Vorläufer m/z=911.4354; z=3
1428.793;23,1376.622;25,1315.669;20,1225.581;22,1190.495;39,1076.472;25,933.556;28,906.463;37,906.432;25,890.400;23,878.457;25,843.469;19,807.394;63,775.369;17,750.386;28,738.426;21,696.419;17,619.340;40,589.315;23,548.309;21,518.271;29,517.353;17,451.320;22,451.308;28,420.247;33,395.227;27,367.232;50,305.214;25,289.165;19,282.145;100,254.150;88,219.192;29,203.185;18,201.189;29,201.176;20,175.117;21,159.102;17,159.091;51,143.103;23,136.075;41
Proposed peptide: (itraq8)-DQAMGVYSSIWNADDWATQGGR (near certain, 99%)
Modified residues: an iTRAQ 8-plex tag on the N-terminus; Mass error: +8.8 ppm; Cleavages seen: 14 of 21; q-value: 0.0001; Precursor neutral mass: 2731.284 Da; Order not fixed by the main ion series: Q2-A3, Y7-I10, A13-D14, T18-Q19
Peaks accounted for: imm Y 136.075, imm W 159.091, y1 175.117, y3 289.165, tag ion 305.214, b1 420.247, y5 518.271, y6 589.315, b3 619.340, b4 750.386, y7 775.369, b5 807.394, y8 890.400, b6 906.463, y10 1076.472, y11 1190.495, b9-H2O 1225.581, y12 1376.622

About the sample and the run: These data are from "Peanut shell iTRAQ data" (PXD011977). The sample is from Arachis hypogaea. Experimental condition: run type: fraction series; material: shell; extract: high-pH reversed-phase peptide fraction; itraq channels: mixed treatment conditions. Peptides were generated by digestion with trypsin. Instrument = TripleTOF 5600.